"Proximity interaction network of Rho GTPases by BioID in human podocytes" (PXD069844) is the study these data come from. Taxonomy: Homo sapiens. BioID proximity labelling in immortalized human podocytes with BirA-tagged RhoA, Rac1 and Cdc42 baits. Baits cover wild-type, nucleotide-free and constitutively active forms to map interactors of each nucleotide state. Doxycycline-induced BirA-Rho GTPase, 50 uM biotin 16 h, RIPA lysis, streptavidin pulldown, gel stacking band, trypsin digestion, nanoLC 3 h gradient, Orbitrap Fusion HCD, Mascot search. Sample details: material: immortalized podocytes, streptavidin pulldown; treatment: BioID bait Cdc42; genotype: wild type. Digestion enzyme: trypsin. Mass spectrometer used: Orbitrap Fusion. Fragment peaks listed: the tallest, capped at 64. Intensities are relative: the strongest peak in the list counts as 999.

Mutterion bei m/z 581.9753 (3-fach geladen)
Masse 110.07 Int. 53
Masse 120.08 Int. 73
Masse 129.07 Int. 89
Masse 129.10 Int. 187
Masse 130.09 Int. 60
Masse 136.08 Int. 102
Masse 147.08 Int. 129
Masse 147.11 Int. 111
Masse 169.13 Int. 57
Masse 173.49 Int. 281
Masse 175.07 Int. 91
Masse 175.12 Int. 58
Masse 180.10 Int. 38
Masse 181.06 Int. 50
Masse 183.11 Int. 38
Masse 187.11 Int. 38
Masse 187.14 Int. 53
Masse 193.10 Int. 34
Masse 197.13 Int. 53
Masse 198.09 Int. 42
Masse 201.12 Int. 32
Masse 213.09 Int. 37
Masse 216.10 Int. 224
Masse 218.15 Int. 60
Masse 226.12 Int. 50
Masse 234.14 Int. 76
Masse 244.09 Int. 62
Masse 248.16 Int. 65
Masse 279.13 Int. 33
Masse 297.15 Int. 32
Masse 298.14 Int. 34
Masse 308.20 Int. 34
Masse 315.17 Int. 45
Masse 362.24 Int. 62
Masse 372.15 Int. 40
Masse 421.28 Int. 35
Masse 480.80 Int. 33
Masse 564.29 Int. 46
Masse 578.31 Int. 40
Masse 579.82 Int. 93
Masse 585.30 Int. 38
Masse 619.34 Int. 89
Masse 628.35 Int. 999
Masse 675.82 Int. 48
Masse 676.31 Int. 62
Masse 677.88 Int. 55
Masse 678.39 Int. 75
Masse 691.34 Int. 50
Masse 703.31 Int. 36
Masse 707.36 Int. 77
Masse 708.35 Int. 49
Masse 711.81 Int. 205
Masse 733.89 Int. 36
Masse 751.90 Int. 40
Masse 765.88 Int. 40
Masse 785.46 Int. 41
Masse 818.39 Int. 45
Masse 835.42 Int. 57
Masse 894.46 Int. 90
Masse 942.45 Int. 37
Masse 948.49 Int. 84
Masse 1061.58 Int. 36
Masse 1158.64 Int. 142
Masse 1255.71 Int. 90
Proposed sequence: SSSQVPPILQETDKSK
Confidence: 0.99
Calculated mass: 1742.9050 Da | Share of listed intensity explained: 61% | Protein match: Protein LYRIC (MTDH, Q86UE4) | Residues: 532-547 | Precursor neutral mass: 1742.904 Da | Residues the ladder does not order: S3-Q4, T12-D13
Peak labels: 628.35 (y11++), 216.10 (SQ internal), 129.10 (y1-H2O), 1158.64 (y10), 147.08 (a2), 147.11 (y1), 579.82 (y10++), 175.07 (b2), 1255.71 (y11), 619.34 (y11-H2O++), 948.49 (y8), 707.36 (y6), 234.14 (y2), 678.39 (PPILQE internal), 244.09 (b3-H2O), 362.24 (y3), 130.09 (y1-NH3), 169.13 (VP-CO internal), 835.42 (y7), 677.88 (y12++), 197.13 (VP internal), 315.17 (SQV internal), 818.39 (y7-NH3), 198.09 (SQ-H2O internal), 578.31 (y5), 372.15 (b4-H2O), 1061.58 (y9), 421.28 (PPIL internal), 308.20 (PPI internal), 297.15 (SQV-H2O internal)